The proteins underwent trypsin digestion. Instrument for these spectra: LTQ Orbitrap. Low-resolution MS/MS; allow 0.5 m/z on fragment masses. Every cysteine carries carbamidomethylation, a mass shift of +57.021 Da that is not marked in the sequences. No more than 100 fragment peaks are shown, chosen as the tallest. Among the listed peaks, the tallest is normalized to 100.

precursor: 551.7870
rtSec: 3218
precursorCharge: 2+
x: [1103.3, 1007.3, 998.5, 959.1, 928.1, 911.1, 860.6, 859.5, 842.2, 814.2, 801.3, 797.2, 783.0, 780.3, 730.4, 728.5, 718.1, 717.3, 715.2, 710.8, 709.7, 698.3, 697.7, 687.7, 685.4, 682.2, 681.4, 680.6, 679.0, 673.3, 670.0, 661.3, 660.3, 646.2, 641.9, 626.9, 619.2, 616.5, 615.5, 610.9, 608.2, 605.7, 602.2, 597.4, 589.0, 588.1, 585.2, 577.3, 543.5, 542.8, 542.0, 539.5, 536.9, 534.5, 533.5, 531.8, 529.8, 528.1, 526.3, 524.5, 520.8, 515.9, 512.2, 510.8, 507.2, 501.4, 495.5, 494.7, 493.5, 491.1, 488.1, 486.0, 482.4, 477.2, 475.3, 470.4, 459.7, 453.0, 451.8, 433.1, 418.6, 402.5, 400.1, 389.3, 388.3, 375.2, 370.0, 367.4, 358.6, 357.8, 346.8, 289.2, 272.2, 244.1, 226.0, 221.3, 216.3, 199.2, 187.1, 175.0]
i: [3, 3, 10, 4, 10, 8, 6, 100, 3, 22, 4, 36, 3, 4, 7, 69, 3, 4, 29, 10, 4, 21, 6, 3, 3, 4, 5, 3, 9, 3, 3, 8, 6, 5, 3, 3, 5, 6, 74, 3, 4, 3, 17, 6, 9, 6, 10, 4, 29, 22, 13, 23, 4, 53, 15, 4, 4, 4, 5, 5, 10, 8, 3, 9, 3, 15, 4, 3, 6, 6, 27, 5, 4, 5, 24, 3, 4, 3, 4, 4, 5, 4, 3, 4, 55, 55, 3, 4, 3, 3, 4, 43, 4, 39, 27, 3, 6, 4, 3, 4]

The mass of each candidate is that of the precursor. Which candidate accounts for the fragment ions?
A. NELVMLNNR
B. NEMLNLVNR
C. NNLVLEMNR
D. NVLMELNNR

Which one? B, NEMLNLVNR. Count the b and y ions that match: 8 for A, 15 for B, 5 for C and 7 for D.

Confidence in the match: 99%
Matched peaks:
y1 175.0
a2 216.3
b2-H2O 226.0
b2 244.1
y2 289.2
b3 375.2
y3 388.3
y3 iso1 389.3
b4 488.1
y4 501.4
parent-H2O^2 542.8
b5-NH3 585.2
b5 602.2
y5 615.5
y5 iso1 616.5
b6-NH3 698.3
b6 715.2
y6 728.5
b7 814.2
y7 859.5
y7 iso1 860.6